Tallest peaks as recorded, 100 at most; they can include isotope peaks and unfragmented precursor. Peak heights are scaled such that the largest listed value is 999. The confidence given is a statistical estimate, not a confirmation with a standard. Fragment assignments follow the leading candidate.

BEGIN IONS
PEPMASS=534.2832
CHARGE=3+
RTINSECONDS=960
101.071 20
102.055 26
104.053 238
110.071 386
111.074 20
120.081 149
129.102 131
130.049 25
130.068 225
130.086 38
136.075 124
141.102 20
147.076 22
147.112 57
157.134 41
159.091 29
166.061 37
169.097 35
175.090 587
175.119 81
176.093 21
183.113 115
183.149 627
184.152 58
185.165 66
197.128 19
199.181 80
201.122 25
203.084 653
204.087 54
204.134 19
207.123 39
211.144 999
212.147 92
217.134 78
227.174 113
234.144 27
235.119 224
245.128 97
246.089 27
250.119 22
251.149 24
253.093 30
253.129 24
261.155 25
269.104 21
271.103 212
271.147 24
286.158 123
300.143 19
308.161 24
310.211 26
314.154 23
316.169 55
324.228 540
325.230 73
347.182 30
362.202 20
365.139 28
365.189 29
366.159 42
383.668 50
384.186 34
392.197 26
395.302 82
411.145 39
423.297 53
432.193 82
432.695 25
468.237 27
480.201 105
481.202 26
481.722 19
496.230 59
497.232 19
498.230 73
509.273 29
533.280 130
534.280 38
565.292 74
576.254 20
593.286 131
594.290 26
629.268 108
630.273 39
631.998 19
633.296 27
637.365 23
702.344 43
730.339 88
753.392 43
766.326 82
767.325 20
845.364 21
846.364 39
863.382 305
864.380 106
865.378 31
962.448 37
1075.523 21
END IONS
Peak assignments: 271.103 y2, 384.186 y3, 498.230 y4, 629.268 y5, 766.326 y6, 383.668 y6++, 863.382 y7, 432.193 y7++, 962.448 y8, 481.722 y8++, 1075.523 y9, 203.084 b2, 316.169 b3, 253.093 y2-H2O, 845.364 y7-H2O, 175.090 a2, 534.280 prec+++, 310.211 internal LVP, 324.228 internal IPL, 365.189 internal NLH, 366.159 internal PHM, 423.297 internal PLLV, 480.201 internal PHMN, 496.230 internal HMNL, 593.286 internal PHMNL, 730.339 internal PHMNLH, 104.053 imm M, 110.071 imm H, 111.074 imm H iso1, 176.093 a2 iso1, 204.087 b2 iso1, 325.230 internal IPL iso1, 432.695 y7++ iso1, 481.202 internal PHMN iso1, 497.232 internal HMNL iso1, 594.290 internal PHMNL iso1, 630.273 y5 iso1, 767.325 y6 iso1, 864.380 y7 iso1, 865.378 y7 iso2
Matches:
1) MAIPLLVPHMNLHD | high
Theoretical neutral mass: 1599.8265 Da; Precursor mass error: +0.8 ppm; Bonds covered: 10 of 13; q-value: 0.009; Measured neutral mass: 1599.828 Da; Specificity: one end was not made by the enzyme; Residues whose order the peaks leave open: M1-A2, P4-L5, H13-D14

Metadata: Digestion protease: trypsin. Measured on Q Exactive.